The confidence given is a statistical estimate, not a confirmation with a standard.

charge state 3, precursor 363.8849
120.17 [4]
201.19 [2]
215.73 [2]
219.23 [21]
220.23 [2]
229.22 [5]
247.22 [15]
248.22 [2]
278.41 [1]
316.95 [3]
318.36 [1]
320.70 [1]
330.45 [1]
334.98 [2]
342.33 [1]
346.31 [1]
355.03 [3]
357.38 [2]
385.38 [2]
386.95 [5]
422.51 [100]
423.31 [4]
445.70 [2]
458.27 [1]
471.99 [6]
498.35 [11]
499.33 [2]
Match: FVAIENIKR
Conf.: 99%
Alternative assignments: -
Formula: C50H84N14O13
Calculated mass: 1088.6342 Da
Precursor mass error: -1.2 ppm
Stretches of unproven order: I4-R9
Peak identities: 386.95 is y6++, 422.51 is y7++, 471.99 is y8++, 247.22 is b2, 229.22 is b2-H2O, 219.23 is a2

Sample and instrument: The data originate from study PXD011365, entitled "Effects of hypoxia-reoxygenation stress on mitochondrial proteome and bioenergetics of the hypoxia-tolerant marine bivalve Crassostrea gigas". The biological material was derived from Magallana gigas. Sample conditions: material: gill mitochondria; extract: phosphoprotein-enriched mitochondrial proteins. Digestion protease: trypsin. Expect fragment mass errors of up to 0.5 m/z.